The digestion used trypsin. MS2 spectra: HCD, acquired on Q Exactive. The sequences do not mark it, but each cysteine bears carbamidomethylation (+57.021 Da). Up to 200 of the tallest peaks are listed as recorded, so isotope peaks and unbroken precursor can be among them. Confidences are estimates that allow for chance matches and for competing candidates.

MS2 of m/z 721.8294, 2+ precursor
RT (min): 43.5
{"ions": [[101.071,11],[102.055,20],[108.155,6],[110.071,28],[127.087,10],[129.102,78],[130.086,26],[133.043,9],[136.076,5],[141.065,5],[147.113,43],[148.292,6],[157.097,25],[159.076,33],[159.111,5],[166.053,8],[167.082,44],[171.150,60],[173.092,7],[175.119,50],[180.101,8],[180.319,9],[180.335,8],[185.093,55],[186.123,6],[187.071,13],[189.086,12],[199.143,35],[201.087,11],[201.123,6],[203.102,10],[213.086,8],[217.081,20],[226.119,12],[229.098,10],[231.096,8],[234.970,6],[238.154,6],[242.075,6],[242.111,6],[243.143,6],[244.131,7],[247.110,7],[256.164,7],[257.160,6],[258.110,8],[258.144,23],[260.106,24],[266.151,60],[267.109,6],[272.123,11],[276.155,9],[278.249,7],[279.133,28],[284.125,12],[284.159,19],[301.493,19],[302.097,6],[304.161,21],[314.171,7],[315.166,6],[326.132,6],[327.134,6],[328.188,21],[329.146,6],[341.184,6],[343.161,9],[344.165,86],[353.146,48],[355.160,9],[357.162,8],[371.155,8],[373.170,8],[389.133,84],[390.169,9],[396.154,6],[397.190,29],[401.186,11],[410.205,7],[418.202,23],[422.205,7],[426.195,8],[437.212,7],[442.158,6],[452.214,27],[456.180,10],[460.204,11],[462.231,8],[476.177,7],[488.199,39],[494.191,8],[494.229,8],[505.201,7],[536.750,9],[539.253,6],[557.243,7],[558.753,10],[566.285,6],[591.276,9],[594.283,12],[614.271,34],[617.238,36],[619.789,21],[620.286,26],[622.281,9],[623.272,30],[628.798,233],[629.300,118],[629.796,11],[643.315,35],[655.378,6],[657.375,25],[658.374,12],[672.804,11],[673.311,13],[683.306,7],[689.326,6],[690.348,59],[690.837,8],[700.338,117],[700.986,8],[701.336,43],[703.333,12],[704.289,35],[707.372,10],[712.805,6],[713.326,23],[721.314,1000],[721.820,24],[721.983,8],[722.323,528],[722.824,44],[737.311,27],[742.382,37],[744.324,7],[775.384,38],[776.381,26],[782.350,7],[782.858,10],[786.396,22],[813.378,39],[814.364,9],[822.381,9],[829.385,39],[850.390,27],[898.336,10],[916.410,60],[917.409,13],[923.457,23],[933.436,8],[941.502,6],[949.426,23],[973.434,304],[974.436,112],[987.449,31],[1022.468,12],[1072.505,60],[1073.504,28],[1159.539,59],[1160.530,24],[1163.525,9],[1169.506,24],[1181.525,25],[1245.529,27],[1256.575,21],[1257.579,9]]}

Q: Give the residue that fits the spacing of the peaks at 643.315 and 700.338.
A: The gap equals 57.023 and corresponds to glycine (G), which has a residue mass of 57.021.

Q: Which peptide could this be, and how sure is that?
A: DAPSVGSEGPQGGER, probability 99%

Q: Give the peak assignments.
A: 175.119 [y1] | 304.161 [y2] | 418.202 [y4] | 643.315 [y6] | 700.338 [y7] | 829.385 [y8] | 916.410 [y9] | 973.434 [y10] | 1072.505 [y11] | 536.750 [y11²⁺] | 1159.539 [y12] | 1256.575 [y13] | 628.798 [y13²⁺] | 187.071 [b2] | 284.125 [b3] | 371.155 [b4] | 614.271 [b7] | 683.306 [y7-NH3] | 619.789 [y13-H2O²⁺] | 620.286 [y13-NH3²⁺] | 353.146 [b4-H2O] | 452.214 [b5-H2O] | 159.076 [a2] | 343.161 [a4] | 713.326 [p-NH3²⁺] | 129.102 [internal VG-CO] | 157.097 [internal VG] | 167.082 [internal PS-H2O] | 185.093 [internal PS] | 189.086 [internal SE-CO] | 217.081 [internal SE] | 226.119 [internal PQ] | 244.131 [internal SVG] | 266.151 [internal PSV-H2O] | 284.159 [internal PSV] | 341.184 [internal PSVG] | 373.170 [internal VGSE] | 101.071 [imm Q] | 102.055 [imm E] | 629.300 [y13²⁺ M+1] | 629.796 [y13²⁺ M+2] | 701.336 [y7 M+1] | 917.409 [y9 M+1] | 974.436 [y10 M+1] | 1073.504 [y11 M+1] | 1257.579 [y13 M+1]

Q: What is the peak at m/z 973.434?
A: At m/z 973.434 the ion is y10, which denotes the last 10 residues (GSEGPQGGER), charge 1+.

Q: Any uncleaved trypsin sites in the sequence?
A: No missed sites.